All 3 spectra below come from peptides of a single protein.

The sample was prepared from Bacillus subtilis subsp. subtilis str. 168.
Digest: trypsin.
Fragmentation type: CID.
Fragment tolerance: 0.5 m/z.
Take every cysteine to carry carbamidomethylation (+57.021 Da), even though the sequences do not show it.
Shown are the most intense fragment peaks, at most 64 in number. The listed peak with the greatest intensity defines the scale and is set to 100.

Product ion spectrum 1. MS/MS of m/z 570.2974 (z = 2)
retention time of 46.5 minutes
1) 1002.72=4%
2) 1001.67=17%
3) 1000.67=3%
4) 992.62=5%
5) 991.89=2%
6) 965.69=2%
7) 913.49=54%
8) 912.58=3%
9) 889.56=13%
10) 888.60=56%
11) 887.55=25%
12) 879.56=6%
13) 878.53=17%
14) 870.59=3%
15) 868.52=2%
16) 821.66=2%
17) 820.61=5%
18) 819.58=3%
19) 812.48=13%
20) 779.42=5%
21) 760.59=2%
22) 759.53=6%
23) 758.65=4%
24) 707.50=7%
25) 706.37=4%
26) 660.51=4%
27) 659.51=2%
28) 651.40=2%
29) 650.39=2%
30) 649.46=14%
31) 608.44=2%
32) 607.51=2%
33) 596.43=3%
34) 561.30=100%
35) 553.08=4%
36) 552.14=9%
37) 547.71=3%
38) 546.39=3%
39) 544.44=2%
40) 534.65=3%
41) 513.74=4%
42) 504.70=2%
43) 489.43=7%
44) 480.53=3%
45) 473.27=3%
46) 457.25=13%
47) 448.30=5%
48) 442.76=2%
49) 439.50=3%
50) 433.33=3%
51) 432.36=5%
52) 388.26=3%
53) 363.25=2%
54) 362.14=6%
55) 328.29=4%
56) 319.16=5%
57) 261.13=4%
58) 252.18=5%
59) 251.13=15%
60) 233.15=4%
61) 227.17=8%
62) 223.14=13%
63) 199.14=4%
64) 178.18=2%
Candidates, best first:
#1 ILTYCTGGVR (0.99)
Peak annotations: a2 199.14; b2 227.17; b3 328.29; y4 388.26; y8++ 457.25; b4-H2O 473.27; y5 489.43; precursor-H2O++ 561.30; y6 649.46; y6 iso1 650.39; b5 651.40; y7 812.48; y8 913.49; b9 965.69

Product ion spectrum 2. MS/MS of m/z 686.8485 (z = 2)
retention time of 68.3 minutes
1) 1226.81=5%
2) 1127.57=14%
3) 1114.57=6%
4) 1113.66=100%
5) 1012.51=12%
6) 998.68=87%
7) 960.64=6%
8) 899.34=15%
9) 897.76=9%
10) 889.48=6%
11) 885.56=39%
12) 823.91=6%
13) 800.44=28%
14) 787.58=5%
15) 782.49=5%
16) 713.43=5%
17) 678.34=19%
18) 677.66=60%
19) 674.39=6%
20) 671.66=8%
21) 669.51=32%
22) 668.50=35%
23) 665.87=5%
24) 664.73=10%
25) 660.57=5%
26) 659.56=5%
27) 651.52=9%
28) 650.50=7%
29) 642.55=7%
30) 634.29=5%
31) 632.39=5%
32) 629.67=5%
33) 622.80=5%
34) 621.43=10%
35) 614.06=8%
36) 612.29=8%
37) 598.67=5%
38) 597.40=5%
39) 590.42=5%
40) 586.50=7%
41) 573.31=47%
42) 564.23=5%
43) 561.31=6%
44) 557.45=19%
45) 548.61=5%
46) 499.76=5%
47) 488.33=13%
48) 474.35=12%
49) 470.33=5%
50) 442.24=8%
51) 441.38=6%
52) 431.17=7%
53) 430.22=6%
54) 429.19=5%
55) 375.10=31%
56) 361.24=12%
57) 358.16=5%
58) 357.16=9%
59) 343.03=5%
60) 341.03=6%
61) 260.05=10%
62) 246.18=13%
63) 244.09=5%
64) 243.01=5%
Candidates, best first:
#1 MQDPNTIVIDAR (0.99)
Peak annotations: b2-NH3 243.01; y2 246.18; b2 260.05; b3-H2O 357.16; y3 361.24; b3 375.10; y8-H2O++ 442.24; y4 474.35; y10++ 557.45; y5 573.31; y11++ 621.43; precursor-H2O++ 677.66; b7-H2O 782.49; y7 787.58; b7 800.44; b8 899.34; y9 998.68; b9 1012.51; y10 1113.66; y10 iso1 1114.57; b10 1127.57

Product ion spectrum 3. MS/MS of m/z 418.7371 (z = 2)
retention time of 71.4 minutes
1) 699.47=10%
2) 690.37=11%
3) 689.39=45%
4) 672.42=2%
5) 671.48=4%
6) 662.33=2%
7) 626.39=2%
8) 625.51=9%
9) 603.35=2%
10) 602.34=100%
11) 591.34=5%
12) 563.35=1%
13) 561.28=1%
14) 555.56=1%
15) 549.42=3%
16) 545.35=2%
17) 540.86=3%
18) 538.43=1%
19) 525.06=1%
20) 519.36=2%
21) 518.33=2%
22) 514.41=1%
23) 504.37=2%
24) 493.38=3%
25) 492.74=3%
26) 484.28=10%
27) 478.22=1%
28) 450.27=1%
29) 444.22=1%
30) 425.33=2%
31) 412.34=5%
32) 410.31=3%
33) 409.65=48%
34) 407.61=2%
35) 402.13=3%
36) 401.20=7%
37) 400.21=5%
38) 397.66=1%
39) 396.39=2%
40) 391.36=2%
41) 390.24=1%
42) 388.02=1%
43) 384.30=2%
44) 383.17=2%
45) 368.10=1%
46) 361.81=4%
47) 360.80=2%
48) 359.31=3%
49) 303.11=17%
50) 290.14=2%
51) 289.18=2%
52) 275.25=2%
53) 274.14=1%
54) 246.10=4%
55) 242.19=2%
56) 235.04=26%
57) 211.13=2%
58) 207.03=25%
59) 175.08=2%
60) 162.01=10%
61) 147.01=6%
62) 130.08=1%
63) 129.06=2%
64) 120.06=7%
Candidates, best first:
#1 FSGWLVK (0.99)
Peak annotations: y1 147.01; a2 207.03; b2 235.04; y2 246.10; y3 359.31; precursor-H2O++ 409.65; y4 545.35; b5 591.34; y5 602.34; y5 iso1 603.35; a6 662.33; y6-H2O 671.48; y6 689.39

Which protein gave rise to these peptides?
tRNA uridine(34) hydroxylase (trhO, O31457).

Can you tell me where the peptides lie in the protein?
MQDPNTIVIDAR (124-135), ILTYCTGGVR (175-184), FSGWLVK (188-194).

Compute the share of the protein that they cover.
9% coverage, from 29 of 322 residues.